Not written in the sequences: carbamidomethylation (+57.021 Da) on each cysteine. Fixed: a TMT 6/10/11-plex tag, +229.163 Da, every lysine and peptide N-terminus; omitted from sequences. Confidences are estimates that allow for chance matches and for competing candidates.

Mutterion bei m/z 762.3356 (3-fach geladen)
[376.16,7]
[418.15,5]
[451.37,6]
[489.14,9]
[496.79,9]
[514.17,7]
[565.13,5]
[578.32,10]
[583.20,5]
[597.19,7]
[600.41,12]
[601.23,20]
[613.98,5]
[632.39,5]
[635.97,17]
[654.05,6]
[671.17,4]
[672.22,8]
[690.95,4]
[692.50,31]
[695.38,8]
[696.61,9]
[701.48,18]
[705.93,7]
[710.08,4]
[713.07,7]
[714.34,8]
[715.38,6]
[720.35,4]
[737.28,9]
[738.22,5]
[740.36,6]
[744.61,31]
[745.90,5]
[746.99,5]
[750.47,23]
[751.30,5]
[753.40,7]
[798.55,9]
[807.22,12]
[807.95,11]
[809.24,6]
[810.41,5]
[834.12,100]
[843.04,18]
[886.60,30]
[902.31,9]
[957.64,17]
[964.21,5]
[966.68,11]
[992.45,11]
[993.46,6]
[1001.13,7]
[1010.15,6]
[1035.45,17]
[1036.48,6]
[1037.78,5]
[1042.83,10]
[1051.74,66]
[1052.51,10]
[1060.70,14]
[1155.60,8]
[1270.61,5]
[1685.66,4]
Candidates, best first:
#1 ELCSCLYDLETASCSTF (confidence 90%)
Chemical formula: C93[13C]4H150N21[15N]O35S3; Theoretical neutral mass: 2283.9901 Da; Bond coverage: 11 of 16; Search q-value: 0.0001; Neutral mass: 2283.985 Da
Ion assignments:
[376.16,7] [unknown]
[418.15,5] [unknown]
[451.37,6] [unknown]
[489.14,9] [unknown]
[496.79,9] [b6++]
[514.17,7] [y4]
[565.13,5] [unknown]
[578.32,10] [b7++]
[583.20,5] [y5-H2O]
[597.19,7] [unknown]
[600.41,12] [unknown]
[601.23,20] [y5]
[613.98,5] [unknown]
[632.39,5] [b3]
[635.97,17] [b8++]
[654.05,6] [unknown]
[671.17,4] [unknown]
[672.22,8] [y6]
[690.95,4] [unknown]
[692.50,31] [b9++]
[695.38,8] [unknown]
[696.61,9] [unknown]
[701.48,18] [b4-H2O]
[705.93,7] [unknown]
[710.08,4] [unknown]
[713.07,7] [unknown]
[714.34,8] [unknown]
[715.38,6] [unknown]
[720.35,4] [unknown]
[737.28,9] [unknown]
[738.22,5] [unknown]
[740.36,6] [unknown]
[744.61,31] [unknown]
[745.90,5] [unknown]
[746.99,5] [unknown]
[750.47,23] [unknown]
[751.30,5] [unknown]
[753.40,7] [unknown]
[798.55,9] [b11-H2O++]
[807.22,12] [b11++]
[807.95,11] [unknown]
[809.24,6] [unknown]
[810.41,5] [unknown]
[834.12,100] [b12-H2O++]
[843.04,18] [b12++]
[886.60,30] [b13++]
[902.31,9] [y8]
[957.64,17] [b14-H2O++]
[964.21,5] [unknown]
[966.68,11] [b14++]
[992.45,11] [b6]
[993.46,6] [b6 isotope]
[1001.13,7] [b15-H2O++]
[1010.15,6] [b15++]
[1035.45,17] [unknown]
[1036.48,6] [unknown]
[1037.78,5] [unknown]
[1042.83,10] [unknown]
[1051.74,66] [b16-H2O++]
[1052.51,10] [unknown]
[1060.70,14] [b16++]
[1155.60,8] [b7]
[1270.61,5] [b8]
[1685.66,4] [unknown]

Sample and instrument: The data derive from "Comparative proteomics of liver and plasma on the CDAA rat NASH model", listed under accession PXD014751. Origin (species): Rattus norvegicus. Recorded for this sample: strain: Han Wistar (RjHan:WI); time: 12 weeks on diet; diet: CDAA and CSAA animals mixed in one TMT plex. The digest was prepared with trypsin. MS/MS on Orbitrap Fusion Lumos, fragmentation by CID. Fragment masses are of low resolution, good to about 0.5 m/z.